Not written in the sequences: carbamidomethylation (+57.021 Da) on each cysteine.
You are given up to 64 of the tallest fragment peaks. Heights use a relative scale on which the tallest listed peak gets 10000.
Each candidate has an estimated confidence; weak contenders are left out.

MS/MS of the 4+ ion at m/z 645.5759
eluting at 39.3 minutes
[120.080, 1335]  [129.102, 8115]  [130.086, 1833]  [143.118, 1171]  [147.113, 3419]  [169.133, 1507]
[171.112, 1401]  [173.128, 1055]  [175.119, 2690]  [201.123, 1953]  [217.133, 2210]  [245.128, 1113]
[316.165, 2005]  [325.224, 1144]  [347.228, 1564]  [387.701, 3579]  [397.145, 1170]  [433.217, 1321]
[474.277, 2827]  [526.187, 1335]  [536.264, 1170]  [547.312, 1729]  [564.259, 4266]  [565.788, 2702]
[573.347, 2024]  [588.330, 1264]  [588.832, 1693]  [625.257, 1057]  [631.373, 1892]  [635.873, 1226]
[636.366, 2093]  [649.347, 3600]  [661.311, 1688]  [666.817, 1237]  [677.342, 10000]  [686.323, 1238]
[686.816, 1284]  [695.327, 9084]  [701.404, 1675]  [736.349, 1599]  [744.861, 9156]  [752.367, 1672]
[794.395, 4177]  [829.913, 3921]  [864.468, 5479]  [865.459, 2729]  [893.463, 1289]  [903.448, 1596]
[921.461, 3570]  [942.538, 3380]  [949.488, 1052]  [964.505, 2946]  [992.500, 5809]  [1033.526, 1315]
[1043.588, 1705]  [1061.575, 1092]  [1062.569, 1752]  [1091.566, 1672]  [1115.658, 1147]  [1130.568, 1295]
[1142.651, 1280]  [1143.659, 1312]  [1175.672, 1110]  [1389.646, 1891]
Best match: FREMIPFAVVGSDHEYQVNGKR
Chance of being right: 99%
Modified residues: none
Error: -0.2 ppm
Explained intensity: 66%
Taxon: Homo sapiens
Precursor neutral mass: 2578.274 Da
Order not shown by the fragments: F1-E3, S12-D13, H14-E15, N19-K21
Annotated peaks:
* 120.080 = immonium F
* 143.118 = int(AV-28)
* 171.112 = int(AV)
* 175.119 = y1
* 217.133 = int(PF-28)
* 245.128 = int(PF)
* 316.165 = int(PFA)
* 387.701 = b6^2
* 397.145 = int(GSDH)
* 433.217 = b3
* 474.277 = y4
* 536.264 = a4
* 564.259 = b4
* 565.788 = y9^2
* 573.347 = y5
* 649.347 = a5
* 666.817 = y11^2
* 677.342 = b5
* 686.323 = y12-18^2
* 686.816 = y12-17^2
* 695.327 = y12^2
* 701.404 = y6
* 736.349 = y13-17^2
* 744.861 = y13^2
* 794.395 = y14^2
* 829.913 = y15^2
* 864.468 = y7
* 893.463 = a7
* 903.448 = y16^2
* 921.461 = b7
* 964.505 = a8
* 992.500 = b8
* 1091.566 = b9
* 1130.568 = y9
* 1389.646 = y12

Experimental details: The sample was obtained from Homo sapiens. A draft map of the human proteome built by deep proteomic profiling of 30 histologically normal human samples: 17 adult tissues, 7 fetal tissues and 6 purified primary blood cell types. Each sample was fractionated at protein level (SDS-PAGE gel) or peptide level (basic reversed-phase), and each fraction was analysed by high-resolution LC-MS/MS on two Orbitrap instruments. Protease for the digest: trypsin. Fragmented using HCD.